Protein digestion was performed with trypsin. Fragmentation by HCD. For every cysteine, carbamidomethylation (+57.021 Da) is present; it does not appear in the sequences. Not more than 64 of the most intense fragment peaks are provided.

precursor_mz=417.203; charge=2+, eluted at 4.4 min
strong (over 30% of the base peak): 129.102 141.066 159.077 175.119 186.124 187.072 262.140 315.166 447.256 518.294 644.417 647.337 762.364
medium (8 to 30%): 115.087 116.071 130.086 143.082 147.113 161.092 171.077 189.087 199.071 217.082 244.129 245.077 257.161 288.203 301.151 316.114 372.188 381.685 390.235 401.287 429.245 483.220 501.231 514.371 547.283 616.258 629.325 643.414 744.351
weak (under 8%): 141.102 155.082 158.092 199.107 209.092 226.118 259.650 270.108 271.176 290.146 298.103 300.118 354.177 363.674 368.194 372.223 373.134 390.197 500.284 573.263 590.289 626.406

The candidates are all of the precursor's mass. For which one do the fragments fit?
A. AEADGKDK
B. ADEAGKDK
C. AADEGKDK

B fits best. Counting the matched b and y ions gives 6 for A, 11 for B and 7 for C.

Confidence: almost certain
Fragment assignments: y(1)-H2O = 129.102 | y(1)-NH3 = 130.086 | y(1) = 147.113 | a(2) = 159.077 | int. GK = 186.124 | b(2) = 187.072 | int. DE-CO = 217.082 | y(2)-H2O = 244.129 | int. DE = 245.077 | int. AGK = 257.161 | y(5)++ = 259.650 | y(2) = 262.140 | b(3)-H2O = 298.103 | int. GKD = 301.151 | y(6)-H2O++ = 315.166 | b(3) = 316.114 | int. AGKD = 372.188 | y(3)-H2O = 372.223 | int. DEAG = 373.134 | y(7)++ = 381.685 | y(3) = 390.235 | y(4)-H2O = 429.245 | y(4) = 447.256 | y(5)-H2O = 500.284 | y(5) = 518.294 | y(6)-H2O = 629.325 | y(6) = 647.337 | y(7)-H2O = 744.351 | y(7) = 762.364